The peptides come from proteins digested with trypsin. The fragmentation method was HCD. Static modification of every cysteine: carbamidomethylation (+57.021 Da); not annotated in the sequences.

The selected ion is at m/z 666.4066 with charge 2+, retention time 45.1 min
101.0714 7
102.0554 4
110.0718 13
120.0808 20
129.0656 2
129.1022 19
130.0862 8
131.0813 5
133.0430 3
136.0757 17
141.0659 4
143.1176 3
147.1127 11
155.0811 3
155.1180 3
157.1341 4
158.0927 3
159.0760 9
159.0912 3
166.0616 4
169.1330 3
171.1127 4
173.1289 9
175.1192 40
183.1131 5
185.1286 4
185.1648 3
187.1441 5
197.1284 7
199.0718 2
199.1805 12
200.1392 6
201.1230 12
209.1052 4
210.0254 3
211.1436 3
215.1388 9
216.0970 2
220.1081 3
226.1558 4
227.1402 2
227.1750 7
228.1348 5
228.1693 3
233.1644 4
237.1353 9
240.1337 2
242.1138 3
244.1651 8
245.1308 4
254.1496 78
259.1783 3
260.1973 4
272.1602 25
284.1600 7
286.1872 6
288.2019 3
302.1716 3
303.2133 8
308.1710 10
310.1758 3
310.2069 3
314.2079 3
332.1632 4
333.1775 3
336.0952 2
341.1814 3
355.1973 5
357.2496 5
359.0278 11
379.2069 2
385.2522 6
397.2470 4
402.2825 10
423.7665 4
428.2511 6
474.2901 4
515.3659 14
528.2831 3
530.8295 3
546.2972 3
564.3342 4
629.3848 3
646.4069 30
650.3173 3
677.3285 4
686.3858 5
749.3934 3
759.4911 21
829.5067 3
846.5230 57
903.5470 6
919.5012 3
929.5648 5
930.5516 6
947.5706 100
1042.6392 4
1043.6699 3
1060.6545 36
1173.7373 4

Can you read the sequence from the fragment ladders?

The precursor is at m/z 666.4066, its charge is 2+, and its neutral mass is 1330.799 Da.

Here is the y series, read from the C-terminus and starting from water plus a proton (19.018):
y1 175.1192: +156.1014 = R
y2 303.2133: +128.0941 = K
y3 402.2825: +99.0692 = V
y4 515.3659: +113.0834 = L/I
y5 646.4069: +131.0410 = M
y6 759.4911: +113.0842 = L/I
y7 846.5230: +87.0319 = S
y8 947.5706: +101.0476 = T
y9 1060.6545: +113.0839 = L/I
y10 1173.7373: +113.0828 = L/I
Last y ion to whole peptide (MH+): 158.07 = a gap (could be A + S, or G + T, in either order)

From a start of one proton (1.007), the b ions read from the N-terminal end:
b2 159.0760: +158.0687 = a gap (could be A + S, or G + T, in either order)
b3 272.1602: +113.0842 = L/I

The steps fix [gap 158.0687]LLTSLMLVKR, where a mass stands for residues that they leave open. L is written for L/I.

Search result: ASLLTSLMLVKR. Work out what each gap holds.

The gap of 158.0687 is AS, calculated 158.069.
The whole peptide comes to 1330.801 Da, against 1330.799 measured.

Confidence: very strong, 99%
Peak labels: a2 (131.0813), b2-H2O (141.0659), y1-NH3 (158.0927), b2 (159.0760), int(SL-CO) (173.1289), y1 (175.1192), int(SL-H2O) (183.1131), int(LT-CO) (187.1441), int(LT-H2O) (197.1284), int(LL-CO) (199.1805), int(SL) (201.1230), int(LT) (215.1388), int(LL) (227.1750), int(VK) (228.1693), a3 (244.1651), int(LM) (245.1308), b3-H2O (254.1496), b3 (272.1602), int(LTS-H2O) (284.1600), y2-NH3 (286.1872), int(LTS) (302.1716), y2 (303.2133), int(SLL) (314.2079), int(SLM) (332.1632), y3 (402.2825), y7(2+) (423.7665), y8(2+) (474.2901), y4 (515.3659), y9(2+) (530.8295), y5-NH3 (629.3848), y5 (646.4069), y6 (759.4911), y7 (846.5230), y8-H2O (929.5648), y8-NH3 (930.5516), y8 (947.5706), y9-H2O (1042.6392), y9 (1060.6545), y10 (1173.7373)